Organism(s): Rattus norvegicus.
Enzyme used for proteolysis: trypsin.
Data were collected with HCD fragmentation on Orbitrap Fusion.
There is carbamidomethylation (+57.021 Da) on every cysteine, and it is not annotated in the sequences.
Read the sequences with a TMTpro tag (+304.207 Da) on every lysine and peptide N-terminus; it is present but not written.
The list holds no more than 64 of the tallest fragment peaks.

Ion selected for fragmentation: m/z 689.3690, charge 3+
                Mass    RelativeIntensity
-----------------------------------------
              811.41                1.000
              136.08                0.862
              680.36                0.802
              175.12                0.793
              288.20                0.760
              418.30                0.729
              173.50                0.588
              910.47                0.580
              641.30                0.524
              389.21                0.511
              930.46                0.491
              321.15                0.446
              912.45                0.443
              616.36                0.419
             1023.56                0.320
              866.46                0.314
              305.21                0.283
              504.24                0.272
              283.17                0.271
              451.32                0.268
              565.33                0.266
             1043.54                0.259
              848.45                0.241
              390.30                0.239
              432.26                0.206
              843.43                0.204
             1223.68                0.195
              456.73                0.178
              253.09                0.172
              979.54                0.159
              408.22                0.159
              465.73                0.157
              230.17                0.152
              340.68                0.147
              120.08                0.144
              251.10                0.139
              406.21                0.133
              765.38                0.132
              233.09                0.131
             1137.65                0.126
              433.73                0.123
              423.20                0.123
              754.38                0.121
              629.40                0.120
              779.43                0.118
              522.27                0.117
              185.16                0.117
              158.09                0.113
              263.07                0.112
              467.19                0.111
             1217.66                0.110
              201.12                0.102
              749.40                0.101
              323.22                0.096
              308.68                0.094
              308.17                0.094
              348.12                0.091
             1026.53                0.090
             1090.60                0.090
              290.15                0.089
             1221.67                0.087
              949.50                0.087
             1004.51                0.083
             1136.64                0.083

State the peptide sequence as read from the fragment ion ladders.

The precursor appears at m/z 689.3690 with charge 3+; its neutral mass is 2065.085 Da.

y series, reading in from the C-terminus, initial value water plus a proton (19.018):
y1 175.12: +156.10 = R
y2 290.15: +115.03 = D
y3 389.21: +99.06 = V
y4 504.24: +115.03 = D
y5 641.30: +137.06 = H
y6 754.38: +113.08 = L/I
y7 811.41: +57.03 = G
y8 910.47: +99.06 = V
y9 1023.56: +113.09 = L/I
y10 1136.64: +113.08 = L/I
y11 1223.68: +87.04 = S
From the final y ion to the whole peptide (MH+): 842.41 = a gap, left open

b series, N-terminal end first, starting from the mass of a proton (1.007):
b1 418.30: +417.29 = L/I with the terminal +304.21
b2 565.33: +147.03 = M(+15.99)
b3 680.36: +115.03 = D
b4 843.43: +163.07 = Y
b5 930.46: +87.03 = S
b6 1043.54: +113.08 = L/I

The matched peptide is IM(+15.99)DYSLLVGIHDVDR, calculated mass 2065.084 Da. Caveat: nothing in these steps tells L from I.

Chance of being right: 0.99
Matched peaks:
136.08  imm(Y)
158.09  y1-NH3
175.12  y1
201.12  int SL
233.09  int YS-H2O
251.10  int YS
253.09  int HD
263.07  int M(+15.99)D
290.15  y2
305.21  whole tag
308.17  int GIH
321.15  y5^2+
389.21  y3
390.30  a1
406.21  y7^2+
418.30  b1
423.20  int GIHD
467.19  int HDVD
504.24  y4
565.33  b2
616.36  b3-CH4SO
641.30  y5
680.36  b3
754.38  y6
779.43  b4-CH4SO
811.41  y7
843.43  b4
866.46  b5-CH4SO
910.47  y8
912.45  b5-H2O
930.46  b5
979.54  b6-CH4SO
1023.56  y9
1043.54  b6
1136.64  y10
1223.68  y11